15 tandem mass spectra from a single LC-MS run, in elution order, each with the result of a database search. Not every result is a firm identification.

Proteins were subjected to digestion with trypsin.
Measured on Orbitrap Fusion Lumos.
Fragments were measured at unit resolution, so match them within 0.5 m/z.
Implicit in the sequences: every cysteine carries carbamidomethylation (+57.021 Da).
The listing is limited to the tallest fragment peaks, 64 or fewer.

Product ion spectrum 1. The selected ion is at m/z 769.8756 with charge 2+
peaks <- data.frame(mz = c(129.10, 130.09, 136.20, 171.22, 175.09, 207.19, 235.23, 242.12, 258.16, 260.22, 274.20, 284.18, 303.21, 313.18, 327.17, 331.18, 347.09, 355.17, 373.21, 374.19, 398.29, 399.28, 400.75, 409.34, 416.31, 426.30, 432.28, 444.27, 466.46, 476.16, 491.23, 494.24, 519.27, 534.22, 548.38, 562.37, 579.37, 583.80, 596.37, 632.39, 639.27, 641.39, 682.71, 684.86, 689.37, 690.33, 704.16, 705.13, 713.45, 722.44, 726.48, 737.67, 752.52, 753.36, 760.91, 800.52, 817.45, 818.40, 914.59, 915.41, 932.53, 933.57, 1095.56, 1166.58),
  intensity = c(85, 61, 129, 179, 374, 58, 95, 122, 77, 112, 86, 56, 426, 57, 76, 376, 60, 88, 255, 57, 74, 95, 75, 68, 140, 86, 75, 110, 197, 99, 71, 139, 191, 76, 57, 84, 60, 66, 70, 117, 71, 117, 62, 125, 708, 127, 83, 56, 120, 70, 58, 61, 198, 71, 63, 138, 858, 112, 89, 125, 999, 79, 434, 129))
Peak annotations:
ion	m/z
Y immonium	136.20
b2	171.22
y1	175.09
b3	258.16
y2	303.21
b4-H2O	355.17
b4	373.21
b4 M+1	374.19
y7++	409.34
a5	416.31
b5-H2O	426.30
y3	432.28
b5	444.27
y4	519.27
y9++	548.38
a6	579.37
y10++	583.80
y5	632.39
y11++	641.39
y12++	684.86
y6	689.37
y6 M+1	690.33
y13++	713.45
b7	722.44
precursor-H2O++	760.91
y7-NH3	800.52
y7	817.45
y7 M+1	818.40
y8-NH3	915.41
y8	932.53
y8 M+1	933.57
y9	1095.56
y10	1166.58
Peptide: IGSDAYN(deam)QGLSEKR [98%]
Backbone bonds with an ion: 13 of 13

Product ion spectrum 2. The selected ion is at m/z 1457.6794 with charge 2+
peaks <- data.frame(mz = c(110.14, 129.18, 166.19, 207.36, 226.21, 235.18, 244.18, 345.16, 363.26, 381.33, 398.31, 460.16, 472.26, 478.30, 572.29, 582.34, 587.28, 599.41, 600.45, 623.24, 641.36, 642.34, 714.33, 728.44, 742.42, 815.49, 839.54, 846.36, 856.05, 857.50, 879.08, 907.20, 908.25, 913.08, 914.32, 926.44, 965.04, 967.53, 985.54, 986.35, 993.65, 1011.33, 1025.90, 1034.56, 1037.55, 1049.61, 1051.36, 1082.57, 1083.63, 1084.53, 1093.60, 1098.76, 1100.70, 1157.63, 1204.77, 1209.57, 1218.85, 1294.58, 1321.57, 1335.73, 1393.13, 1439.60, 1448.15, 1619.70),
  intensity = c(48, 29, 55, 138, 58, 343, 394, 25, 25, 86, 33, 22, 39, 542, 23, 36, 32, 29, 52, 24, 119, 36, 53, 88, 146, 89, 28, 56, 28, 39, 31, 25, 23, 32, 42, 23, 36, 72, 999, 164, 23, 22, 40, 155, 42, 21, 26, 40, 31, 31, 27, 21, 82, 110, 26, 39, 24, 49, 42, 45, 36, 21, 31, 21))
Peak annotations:
ion	m/z
H immonium	110.14
y1-H2O	129.18
y2-H2O	226.21
y2	244.18
y3-H2O	363.26
y3	381.33
b4	472.26
y4	478.30
a5	572.29
b5-H2O	582.34
b5	600.45
y5	641.36
y5 M+1	642.34
b6-NH3	714.33
y6	728.44
y7	815.49
b7	846.36
y9-H2O	967.53
y9	985.54
y9 M+1	986.35
y18++	1034.56
y10-H2O	1082.57
y10	1100.70
y11	1157.63
y12	1294.58
b13	1619.70
Peptide: LTQEQMDNFRQEVHGN(deam)GLSSYPHPK with an M+1 precursor [90%]
Backbone bonds with an ion: 13 of 24

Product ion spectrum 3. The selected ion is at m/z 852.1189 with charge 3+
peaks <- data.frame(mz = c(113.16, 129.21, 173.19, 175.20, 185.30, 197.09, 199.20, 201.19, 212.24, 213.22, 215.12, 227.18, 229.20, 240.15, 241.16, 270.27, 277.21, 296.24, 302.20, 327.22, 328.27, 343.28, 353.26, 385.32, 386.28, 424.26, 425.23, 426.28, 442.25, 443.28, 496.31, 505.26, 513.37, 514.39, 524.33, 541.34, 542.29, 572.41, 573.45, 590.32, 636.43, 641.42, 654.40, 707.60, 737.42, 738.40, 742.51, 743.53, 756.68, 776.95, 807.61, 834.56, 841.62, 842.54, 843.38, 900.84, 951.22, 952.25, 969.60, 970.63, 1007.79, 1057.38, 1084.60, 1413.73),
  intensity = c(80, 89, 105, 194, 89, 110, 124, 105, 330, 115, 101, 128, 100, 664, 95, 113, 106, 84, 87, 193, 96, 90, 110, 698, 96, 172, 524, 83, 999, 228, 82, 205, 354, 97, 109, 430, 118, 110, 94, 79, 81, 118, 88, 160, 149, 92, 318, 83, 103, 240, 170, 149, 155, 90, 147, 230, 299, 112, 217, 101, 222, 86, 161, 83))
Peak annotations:
ion	m/z
y1	175.20
a2	212.24
b2	240.15
y2-H2O	270.27
b3	327.22
y3	385.32
y3 M+1	386.28
b4-H2O	424.26
b4-NH3	425.23
b4-NH3 M+1	426.28
b4	442.25
b4 M+1	443.28
y13+++	505.26
y4	513.37
y4 M+1	514.39
b5-NH3	524.33
b5	541.34
b5 M+1	542.29
b6-H2O	636.43
y5	641.42
b6	654.40
y12++	707.60
b7-H2O	737.42
y6	742.51
y6 M+1	743.53
y14++	807.61
y7	841.62
y7 M+1	842.54
y16++	900.84
y17++	951.22
y8	969.60
y8 M+1	970.63
y18++	1007.79
y19++	1057.38
y9	1084.60
y12	1413.73
Peptide: (+26)-VNSDVLTVSTVNSQDQVTQKPLR [90%]
Backbone bonds with an ion: 17 of 22

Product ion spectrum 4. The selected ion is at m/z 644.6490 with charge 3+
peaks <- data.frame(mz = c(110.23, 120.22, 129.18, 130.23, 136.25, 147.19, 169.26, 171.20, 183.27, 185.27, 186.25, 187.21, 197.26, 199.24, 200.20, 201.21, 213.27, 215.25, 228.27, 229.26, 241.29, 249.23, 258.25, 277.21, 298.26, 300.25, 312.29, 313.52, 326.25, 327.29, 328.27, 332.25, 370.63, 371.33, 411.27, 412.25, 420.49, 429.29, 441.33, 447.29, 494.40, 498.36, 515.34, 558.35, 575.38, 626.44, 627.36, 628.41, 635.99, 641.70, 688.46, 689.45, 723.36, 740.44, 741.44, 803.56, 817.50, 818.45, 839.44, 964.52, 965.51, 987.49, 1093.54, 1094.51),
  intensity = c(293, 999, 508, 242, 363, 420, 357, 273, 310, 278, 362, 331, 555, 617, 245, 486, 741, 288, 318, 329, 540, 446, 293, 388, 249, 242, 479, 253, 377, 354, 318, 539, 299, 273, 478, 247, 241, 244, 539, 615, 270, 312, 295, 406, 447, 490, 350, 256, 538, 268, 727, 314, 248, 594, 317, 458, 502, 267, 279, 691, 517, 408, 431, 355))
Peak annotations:
ion	m/z
F immonium	120.22
y1-H2O	129.18
y1	147.19
a2	213.27
b2	241.29
y2-NH3	258.25
b3	312.29
y3	332.25
b8++	420.49
y4-H2O	429.29
b4	441.33
y4	447.29
b5	498.36
b10++	558.35
y5	575.38
b6	626.44
y6	688.46
y6 M+1	689.45
b7-NH3	723.36
b7	740.44
b7 M+1	741.44
y7	817.50
y7 M+1	818.45
b8	839.44
y8	964.52
y8 M+1	965.51
y9	1093.54
y9 M+1	1094.51
Peptide: (+26)-TLAEGQNVEFEIQDGQK [80%]

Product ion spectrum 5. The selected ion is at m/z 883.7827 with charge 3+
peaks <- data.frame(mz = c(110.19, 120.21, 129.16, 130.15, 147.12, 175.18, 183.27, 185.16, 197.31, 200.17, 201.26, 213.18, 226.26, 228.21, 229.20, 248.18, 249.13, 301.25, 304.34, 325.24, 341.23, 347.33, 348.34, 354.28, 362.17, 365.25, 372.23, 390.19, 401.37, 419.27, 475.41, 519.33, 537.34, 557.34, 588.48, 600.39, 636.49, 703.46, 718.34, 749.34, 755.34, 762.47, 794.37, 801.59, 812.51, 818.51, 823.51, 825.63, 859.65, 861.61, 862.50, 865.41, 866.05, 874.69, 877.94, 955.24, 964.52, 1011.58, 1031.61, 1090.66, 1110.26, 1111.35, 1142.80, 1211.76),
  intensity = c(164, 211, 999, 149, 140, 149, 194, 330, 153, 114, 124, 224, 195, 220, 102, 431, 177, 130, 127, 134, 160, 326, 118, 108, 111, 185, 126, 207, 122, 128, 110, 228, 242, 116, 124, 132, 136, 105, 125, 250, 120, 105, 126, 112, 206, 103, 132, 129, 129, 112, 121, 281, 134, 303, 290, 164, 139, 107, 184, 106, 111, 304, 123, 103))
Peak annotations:
ion	m/z
H immonium	110.19
y1-H2O	129.16
y1	147.12
a2	200.17
b2	228.21
y2	248.18
b3	341.23
y3	347.33
y4	475.41
b5	557.34
y5	588.48
a6	600.39
y6	703.46
y14++	762.47
b8	812.51
y7	818.51
y16++	862.50
precursor-H2O+++	877.94
y18++	955.24
y19++	1011.58
b20++	1031.61
y21++	1090.66
y23++	1211.76
Peptide: KVLESAIANAEHN(-nh3)DGADIDDLKVTK [60%]

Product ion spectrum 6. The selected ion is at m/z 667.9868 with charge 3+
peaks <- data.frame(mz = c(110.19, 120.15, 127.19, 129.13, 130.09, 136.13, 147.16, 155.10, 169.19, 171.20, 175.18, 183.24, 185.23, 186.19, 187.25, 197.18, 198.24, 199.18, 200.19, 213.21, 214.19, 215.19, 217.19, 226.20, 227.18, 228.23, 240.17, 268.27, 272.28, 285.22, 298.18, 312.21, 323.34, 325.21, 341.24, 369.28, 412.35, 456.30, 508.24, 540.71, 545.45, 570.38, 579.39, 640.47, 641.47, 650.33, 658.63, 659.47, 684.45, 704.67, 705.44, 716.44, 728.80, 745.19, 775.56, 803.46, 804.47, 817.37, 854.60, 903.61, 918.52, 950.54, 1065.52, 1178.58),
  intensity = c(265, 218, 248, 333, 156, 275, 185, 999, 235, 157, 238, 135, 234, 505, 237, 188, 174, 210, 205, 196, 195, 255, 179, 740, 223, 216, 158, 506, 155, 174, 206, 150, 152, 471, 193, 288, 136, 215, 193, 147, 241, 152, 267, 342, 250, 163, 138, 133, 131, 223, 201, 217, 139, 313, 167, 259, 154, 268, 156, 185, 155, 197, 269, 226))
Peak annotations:
ion	m/z
H immonium	110.19
F immonium	120.15
a2	127.19
y1-H2O	129.13
y1	147.16
b2	155.10
a3	240.17
b3	268.27
b4	369.28
y4	508.24
y5	579.39
y6	716.44
y7	803.46
y7 M+1	804.47
y14++	817.37
y8	950.54
y9	1065.52
y10	1178.58
Peptide: (+26)-AGLTPQVMIDFSHANSCK [90%]
Backbone bonds with an ion: 11 of 17

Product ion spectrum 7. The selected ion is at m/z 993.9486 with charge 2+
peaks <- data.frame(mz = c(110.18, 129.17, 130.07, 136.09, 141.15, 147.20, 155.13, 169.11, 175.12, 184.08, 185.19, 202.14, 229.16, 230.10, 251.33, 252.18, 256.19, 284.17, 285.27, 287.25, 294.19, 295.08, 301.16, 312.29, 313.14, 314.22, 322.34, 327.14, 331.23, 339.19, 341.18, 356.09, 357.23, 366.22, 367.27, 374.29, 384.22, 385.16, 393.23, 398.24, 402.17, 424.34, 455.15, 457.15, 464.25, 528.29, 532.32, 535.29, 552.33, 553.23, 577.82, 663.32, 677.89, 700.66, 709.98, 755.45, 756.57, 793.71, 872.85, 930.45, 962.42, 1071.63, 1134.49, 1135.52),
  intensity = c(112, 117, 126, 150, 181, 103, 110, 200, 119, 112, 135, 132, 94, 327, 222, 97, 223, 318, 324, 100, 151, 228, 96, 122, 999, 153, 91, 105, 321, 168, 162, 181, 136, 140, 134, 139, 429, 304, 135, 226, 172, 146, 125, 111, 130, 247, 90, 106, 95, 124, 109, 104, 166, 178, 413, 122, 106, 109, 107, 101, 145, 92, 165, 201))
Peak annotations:
ion	m/z
y1-H2O	129.17
y1-NH3	130.07
Y immonium	136.09
y1	147.20
a2	202.14
b2	230.10
y2	294.19
b3-H2O	313.14
b3	331.23
a4	374.29
b4-H2O	384.22
b4	402.17
y3	457.15
y4	528.29
b6-H2O	552.33
b6-NH3	553.23
y6	755.45
y9	1134.49
Peptide: NN(deam)TAPAPWTYDNIAYM(ox)K [60%] or N(deam)NTAPAPWTYDNIAYM(ox)K [40%]
The fragments leave the site open.

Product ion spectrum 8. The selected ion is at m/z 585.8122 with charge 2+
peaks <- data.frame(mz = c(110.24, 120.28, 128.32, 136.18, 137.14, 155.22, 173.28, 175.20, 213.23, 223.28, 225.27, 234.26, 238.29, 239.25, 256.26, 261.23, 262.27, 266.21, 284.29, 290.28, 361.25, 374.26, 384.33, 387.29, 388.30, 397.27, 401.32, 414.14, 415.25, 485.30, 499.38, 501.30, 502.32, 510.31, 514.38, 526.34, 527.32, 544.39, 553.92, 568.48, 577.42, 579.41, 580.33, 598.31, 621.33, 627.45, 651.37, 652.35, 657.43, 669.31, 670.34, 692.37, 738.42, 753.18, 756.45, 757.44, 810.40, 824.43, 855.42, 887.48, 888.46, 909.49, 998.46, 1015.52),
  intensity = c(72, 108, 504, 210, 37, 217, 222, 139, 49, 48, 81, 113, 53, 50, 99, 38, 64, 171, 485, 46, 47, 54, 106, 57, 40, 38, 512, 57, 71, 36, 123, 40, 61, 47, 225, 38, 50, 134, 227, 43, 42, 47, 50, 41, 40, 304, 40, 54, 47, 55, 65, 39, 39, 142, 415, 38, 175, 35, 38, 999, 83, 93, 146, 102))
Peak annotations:
ion	m/z
a1	128.32
y1	175.20
a2	256.26
b2-H2O	266.21
b2	284.29
y3-NH3	384.33
a3	387.29
b3-H2O	397.27
y3	401.32
b3	415.25
y8-H2O++	499.38
y4	514.38
b4-H2O	526.34
b4-NH3	527.32
b4	544.39
y5	627.45
b5	657.43
y6-H2O	738.42
y6	756.45
y6 M+1	757.44
y7	887.48
y7 M+1	888.46
y8-NH3	998.46
y8	1015.52
Peptide: (ac)-LQMELLPER [45%] or (ac)-LQMELIPER [45%]
I/L variants: identical fragment masses.

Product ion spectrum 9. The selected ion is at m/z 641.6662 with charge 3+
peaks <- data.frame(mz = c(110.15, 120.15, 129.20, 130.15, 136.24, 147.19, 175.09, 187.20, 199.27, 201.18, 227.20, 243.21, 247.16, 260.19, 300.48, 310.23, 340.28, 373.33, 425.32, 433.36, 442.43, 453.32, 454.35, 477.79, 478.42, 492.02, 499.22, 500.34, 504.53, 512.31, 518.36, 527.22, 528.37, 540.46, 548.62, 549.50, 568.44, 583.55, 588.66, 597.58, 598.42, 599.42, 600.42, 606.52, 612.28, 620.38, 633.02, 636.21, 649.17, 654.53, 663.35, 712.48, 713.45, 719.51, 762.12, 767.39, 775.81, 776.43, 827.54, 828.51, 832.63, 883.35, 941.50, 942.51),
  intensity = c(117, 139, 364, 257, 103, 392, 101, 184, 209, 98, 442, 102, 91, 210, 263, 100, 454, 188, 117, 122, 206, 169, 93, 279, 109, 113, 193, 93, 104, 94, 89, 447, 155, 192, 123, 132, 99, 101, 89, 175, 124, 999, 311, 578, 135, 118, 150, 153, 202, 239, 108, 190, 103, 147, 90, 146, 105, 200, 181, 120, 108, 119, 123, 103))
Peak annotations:
ion	m/z
H immonium	110.15
y1-H2O	129.20
Y immonium	136.24
y1	147.19
y2-NH3	243.21
y2	260.19
y3	373.33
b7++ or b11+++	442.43
b8++	492.02
a4	499.22
b4	527.22
b4 M+1	528.37
y5	599.42
y5 M+1	600.42
b10++	606.52
a5	612.28
y6	712.48
y6 M+1	713.45
b13++	775.81
y7	827.54
y7 M+1	828.51
b14++	832.63
b7	883.35
y8	941.50
Peptide: EYD(-h2o)HIKDVNDLPELLK [55%] or EYDHIKD(-h2o)VNDLPELLK [20%] or E(-h2o)YDHIKDVNDLPELLK [15%]
The fragments leave the site open.

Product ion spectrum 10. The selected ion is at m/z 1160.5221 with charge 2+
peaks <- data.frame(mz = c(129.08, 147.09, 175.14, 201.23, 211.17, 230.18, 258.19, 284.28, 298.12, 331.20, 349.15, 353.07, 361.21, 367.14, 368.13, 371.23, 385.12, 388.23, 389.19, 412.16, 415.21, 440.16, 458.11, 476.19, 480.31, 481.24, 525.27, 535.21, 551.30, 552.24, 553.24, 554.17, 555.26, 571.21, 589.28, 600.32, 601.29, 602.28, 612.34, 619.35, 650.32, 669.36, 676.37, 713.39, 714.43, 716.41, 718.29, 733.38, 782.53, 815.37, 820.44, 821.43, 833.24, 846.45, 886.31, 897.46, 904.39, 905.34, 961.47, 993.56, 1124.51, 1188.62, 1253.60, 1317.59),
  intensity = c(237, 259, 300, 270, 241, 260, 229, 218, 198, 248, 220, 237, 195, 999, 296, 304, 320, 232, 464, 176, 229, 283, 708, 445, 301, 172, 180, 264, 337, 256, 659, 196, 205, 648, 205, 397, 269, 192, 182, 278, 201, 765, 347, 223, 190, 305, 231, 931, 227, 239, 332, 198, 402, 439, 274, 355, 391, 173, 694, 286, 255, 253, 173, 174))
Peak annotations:
ion	m/z
y1	175.14
a2	201.23
b2-H2O	211.17
a3	361.21
b3	389.19
b4-H2O	458.11
b4	476.19
b5-H2O	571.21
b5	589.28
y5	619.35
y6	676.37
b6	718.29
y7	733.38
b7-H2O	815.37
b7	833.24
y8	846.45
b8-H2O	886.31
b8	904.39
b8 M+1	905.34
y9	961.47
y11	1188.62
y12	1317.59
Peptide: (ac)-EGCSLEDAVENIDIGGPTM(ox)VR [90%]
Backbone bonds with an ion: 14 of 20

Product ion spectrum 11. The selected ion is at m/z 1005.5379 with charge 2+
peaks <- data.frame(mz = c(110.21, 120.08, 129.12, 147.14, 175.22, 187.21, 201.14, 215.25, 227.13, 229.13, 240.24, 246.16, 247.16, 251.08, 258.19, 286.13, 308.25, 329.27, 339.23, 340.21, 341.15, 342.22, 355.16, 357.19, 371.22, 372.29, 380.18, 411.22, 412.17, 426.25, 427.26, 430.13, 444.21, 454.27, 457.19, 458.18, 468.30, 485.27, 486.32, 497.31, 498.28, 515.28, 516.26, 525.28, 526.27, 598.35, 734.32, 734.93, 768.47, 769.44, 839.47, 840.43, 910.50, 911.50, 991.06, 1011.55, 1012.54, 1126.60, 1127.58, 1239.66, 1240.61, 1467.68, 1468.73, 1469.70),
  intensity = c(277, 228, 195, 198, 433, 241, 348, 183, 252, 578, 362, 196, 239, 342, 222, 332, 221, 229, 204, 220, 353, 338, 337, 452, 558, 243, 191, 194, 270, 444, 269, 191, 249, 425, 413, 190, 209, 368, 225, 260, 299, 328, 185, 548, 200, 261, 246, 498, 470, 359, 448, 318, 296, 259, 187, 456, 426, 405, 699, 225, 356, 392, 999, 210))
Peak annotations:
ion	m/z
y1	175.22
b3	258.19
b4-H2O	355.16
y3	371.22
b5-H2O	412.17
b5	430.13
y4-NH3	468.30
y4	485.27
y10-H2O++	497.31
a6	515.28
b6-H2O	525.28
y5	598.35
y14++	734.32
y7	768.47
y8	839.47
y9	910.50
y10	1011.55
y11	1126.60
y12	1239.66
y14	1467.68
Peptide: ASVN(deam)GLPMIDTAAGLLNPVR [90%]
Backbone bonds with an ion: 13 of 19

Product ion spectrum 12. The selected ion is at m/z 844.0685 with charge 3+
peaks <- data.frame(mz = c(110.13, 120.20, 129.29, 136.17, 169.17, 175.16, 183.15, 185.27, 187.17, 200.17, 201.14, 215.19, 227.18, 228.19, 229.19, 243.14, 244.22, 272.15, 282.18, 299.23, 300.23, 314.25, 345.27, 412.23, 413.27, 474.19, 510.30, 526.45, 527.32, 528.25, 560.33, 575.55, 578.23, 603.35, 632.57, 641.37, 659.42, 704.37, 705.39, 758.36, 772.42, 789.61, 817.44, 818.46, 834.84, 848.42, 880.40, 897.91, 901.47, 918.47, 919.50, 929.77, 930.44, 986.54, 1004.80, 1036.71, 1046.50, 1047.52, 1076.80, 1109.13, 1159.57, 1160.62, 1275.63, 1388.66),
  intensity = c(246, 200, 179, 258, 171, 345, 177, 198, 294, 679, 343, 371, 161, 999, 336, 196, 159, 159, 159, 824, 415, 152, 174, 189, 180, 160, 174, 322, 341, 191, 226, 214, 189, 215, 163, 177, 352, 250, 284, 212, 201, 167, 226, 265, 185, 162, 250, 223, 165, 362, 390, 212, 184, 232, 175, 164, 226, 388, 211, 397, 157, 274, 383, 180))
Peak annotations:
ion	m/z
y1	175.16
a2	187.17
b2	215.19
b3	314.25
y5	560.33
y6-H2O	641.37
y6	659.42
y7 or y14++	772.42
y8	901.47
y17++	929.77
y21++	1109.13
Peptide: VDVGSTLVESAGETM(ox)DEIVNAVTR + a sodium ion in place of a proton (+21.982 Da) (site open) [90%]

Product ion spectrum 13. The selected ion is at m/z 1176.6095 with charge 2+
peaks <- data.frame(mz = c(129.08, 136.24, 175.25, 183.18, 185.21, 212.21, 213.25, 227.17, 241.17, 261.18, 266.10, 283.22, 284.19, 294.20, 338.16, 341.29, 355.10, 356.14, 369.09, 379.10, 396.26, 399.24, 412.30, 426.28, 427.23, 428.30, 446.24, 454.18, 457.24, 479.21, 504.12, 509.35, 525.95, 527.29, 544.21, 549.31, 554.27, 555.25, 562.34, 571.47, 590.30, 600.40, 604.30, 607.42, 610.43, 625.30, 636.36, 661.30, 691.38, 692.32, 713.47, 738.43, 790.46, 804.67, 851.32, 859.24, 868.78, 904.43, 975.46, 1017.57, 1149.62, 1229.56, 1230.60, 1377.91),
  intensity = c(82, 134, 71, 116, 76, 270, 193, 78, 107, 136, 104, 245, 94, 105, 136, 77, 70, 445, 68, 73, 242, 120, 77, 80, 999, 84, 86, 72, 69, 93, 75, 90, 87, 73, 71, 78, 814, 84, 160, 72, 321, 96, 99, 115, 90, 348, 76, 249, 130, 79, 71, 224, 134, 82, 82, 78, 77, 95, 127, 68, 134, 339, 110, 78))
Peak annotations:
ion	m/z
y1-H2O	129.08
Y immonium	136.24
b2	241.17
y2	294.20
b3-H2O	338.16
b3	356.14
a4	399.24
b4	427.23
b4 M+1	428.30
y3	457.24
y4	554.27
y4 M+1	555.25
a5	562.34
b5	590.30
y5-H2O	607.42
y5	625.30
b6	661.30
y6	738.43
b7	790.46
b8	904.43
b9	975.46
y10	1149.62
y12	1377.91
Peptide: (+26)-ITDAYAENADIANLLLAPYFK [90%]
Backbone bonds with an ion: 14 of 20

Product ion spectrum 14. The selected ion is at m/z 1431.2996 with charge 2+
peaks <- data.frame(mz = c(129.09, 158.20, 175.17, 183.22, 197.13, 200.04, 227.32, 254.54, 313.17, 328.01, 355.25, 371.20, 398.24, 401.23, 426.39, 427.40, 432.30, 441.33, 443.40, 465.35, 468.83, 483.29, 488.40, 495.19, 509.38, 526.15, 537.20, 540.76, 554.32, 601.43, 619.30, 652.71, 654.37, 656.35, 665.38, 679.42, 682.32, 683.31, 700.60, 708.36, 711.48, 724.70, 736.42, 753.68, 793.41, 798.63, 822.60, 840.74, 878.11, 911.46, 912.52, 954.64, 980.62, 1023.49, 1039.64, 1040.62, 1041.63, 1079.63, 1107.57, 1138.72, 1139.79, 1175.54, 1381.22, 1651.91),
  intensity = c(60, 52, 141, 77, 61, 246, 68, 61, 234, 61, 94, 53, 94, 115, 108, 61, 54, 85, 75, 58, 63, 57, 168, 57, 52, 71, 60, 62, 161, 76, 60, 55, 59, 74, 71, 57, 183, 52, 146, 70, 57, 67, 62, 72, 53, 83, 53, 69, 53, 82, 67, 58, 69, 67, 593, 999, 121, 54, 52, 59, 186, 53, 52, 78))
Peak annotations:
ion	m/z
y1-NH3	158.20
y1	175.17
b2-NH3	183.22
b2	200.04
b3	313.17
a4	398.24
y3	401.23
b4	426.39
y4	488.40
b5-NH3	537.20
b5	554.32
y5	601.43
a6	654.37
b6-NH3	665.38
b6	682.32
b6 M+1	683.31
y6	700.60
b7-NH3	736.42
b8-NH3	793.41
y7-NH3	798.63
b9	911.46
b10-H2O	980.62
y9-NH3	1023.49
y9	1040.62
y9 M+1	1041.63
b11-H2O	1079.63
y10	1139.79
y15	1651.91
Peptide: AQILQQAGTSVLAQANQVPQN(deam)VLSLLR [65%] or AQILQQAGTSVLAQANQVPQ(deam)NVLSLLR [10%] or AQILQQAGTSVLAQ(deam)ANQVPQNVLSLLR [5%]
The fragments leave the site open.

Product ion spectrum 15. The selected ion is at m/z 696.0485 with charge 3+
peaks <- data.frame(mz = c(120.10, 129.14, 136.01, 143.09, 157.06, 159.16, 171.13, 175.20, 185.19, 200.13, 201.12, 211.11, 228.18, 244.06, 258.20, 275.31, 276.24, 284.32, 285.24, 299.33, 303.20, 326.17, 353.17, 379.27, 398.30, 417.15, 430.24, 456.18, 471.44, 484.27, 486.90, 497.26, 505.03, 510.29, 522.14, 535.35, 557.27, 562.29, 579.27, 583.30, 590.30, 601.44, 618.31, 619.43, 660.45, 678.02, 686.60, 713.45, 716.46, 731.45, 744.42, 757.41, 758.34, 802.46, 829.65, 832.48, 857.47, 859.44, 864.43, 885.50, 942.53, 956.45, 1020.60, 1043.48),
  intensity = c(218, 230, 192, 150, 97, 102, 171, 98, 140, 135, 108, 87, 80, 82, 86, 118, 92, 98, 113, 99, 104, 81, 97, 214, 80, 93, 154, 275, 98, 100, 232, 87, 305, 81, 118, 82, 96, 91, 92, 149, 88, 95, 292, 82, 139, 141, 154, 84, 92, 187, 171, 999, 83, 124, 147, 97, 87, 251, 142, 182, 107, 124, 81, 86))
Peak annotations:
ion	m/z
F immonium	120.10
y1-H2O	157.06
y1	175.20
y2-H2O	228.18
b2-H2O	285.24
b2	303.20
y4	456.18
b4	505.03
y10++ or b10++	522.14
b12++	601.44
b5	618.31
b5 M+1	619.43
y6	660.45
b6	731.45
y7	757.41
y7 M+1	758.34
b7	802.46
b8	859.44
b17++	864.43
y8	885.50
y9	956.45
y10 or b10	1043.48
Peptide: (ac)-IFSDLLAGLASAQPGFPLAR [85%]
Backbone bonds with an ion: 13 of 19